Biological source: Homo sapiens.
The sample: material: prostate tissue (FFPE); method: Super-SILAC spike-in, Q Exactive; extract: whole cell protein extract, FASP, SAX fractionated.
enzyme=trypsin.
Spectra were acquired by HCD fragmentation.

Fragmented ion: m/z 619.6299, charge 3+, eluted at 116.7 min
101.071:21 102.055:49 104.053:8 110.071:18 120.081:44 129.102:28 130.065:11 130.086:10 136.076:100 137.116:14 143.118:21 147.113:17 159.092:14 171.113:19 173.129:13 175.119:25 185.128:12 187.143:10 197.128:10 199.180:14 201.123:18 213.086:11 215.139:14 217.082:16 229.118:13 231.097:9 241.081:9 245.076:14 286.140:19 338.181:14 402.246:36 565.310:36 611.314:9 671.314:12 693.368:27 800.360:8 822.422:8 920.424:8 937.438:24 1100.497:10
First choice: VADLTEQYN[Deamidated]EQYGAVR
Match probability: 0.99
Alternative assignments: none in contention
Theoretical neutral mass: 1855.8588 Da
Error: +4.9 ppm
Species: Homo sapiens
Measured neutral mass: 1855.868 Da
Order not shown by the fragments: V1-A2, L4-Q7, N9-E10, G13-V15
Peak assignments:
  101.071 Q immonium
  102.055 E immonium
  136.076 Y immonium
  143.118 a2
  171.113 b2
  175.119 y1
  187.143 LT-CO internal
  197.128 LT-H2O internal
  201.123 DL-CO internal
  213.086 TE-H2O internal
  215.139 LT internal
  217.082 N[Deamidated]E-CO internal
  229.118 DL internal
  231.097 TE internal
  245.076 N[Deamidated]E internal
  286.140 b3
  402.246 y4
  565.310 y5
  693.368 y6
  937.438 y8
  1100.497 y9